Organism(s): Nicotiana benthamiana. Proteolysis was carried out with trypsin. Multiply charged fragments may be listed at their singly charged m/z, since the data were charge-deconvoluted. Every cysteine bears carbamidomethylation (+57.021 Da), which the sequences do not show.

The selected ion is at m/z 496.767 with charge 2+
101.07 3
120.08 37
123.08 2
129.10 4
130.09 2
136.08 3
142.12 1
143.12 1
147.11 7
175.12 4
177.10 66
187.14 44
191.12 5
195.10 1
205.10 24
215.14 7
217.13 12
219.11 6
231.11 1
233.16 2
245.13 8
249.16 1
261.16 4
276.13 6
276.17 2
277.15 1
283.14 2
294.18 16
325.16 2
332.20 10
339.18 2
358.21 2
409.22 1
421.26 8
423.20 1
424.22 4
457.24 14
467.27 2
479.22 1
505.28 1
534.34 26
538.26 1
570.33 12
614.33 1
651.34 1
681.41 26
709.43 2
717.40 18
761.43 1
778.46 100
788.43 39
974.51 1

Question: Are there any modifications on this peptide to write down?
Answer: No.

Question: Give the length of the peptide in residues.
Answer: Length: 8 residues.

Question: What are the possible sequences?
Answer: GFAFLYFK - very strong

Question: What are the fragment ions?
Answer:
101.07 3 ?
120.08 37 imm(F)
123.08 2 ?
129.10 4 y1-H2O+
130.09 2 y1-NH3+
136.08 3 imm(Y)
142.12 1 ?
143.12 1 ?
147.11 7 y1+
175.12 4 ?
177.10 66 a2+
187.14 44 ?
191.12 5 int FA-CO
195.10 1 ?
205.10 24 b2+
215.14 7 ?
217.13 12 ?
219.11 6 int FA
231.11 1 ?
233.16 2 int FL-CO
245.13 8 ?
249.16 1 ?
261.16 4 int FL
276.13 6 b3+
276.17 2 y2-H2O+
277.15 1 y2-NH3+
283.14 2 ?
294.18 16 y2+
325.16 2 ?
332.20 10 int AFL
339.18 2 ?
358.21 2 ?
409.22 1 ?
421.26 8 ?
423.20 1 b4+
424.22 4 int FLY
457.24 14 y3+
467.27 2 ?
479.22 1 ?
505.28 1 ?
534.34 26 ?
538.26 1 ?
570.33 12 y4+
614.33 1 ?
651.34 1 ?
681.41 26 ?
709.43 2 ?
717.40 18 y5+
761.43 1 ?
778.46 100 ?
788.43 39 y6+
974.51 1 ?

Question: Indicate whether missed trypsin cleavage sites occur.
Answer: Zero missed sites.

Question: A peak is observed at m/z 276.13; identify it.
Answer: The peak at m/z 276.13 belongs to b3+, i.e. the first 3 residues (GFA), charge 1+.

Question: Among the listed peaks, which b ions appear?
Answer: b2, b3 and b4.

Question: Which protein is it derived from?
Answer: Flowering time control protein FPA isoform X1 (LOC104235415, A0A1U7XKJ5, Nicotiana sylvestris), residues 46 to 53 (not unique: other genes encoding it, 2).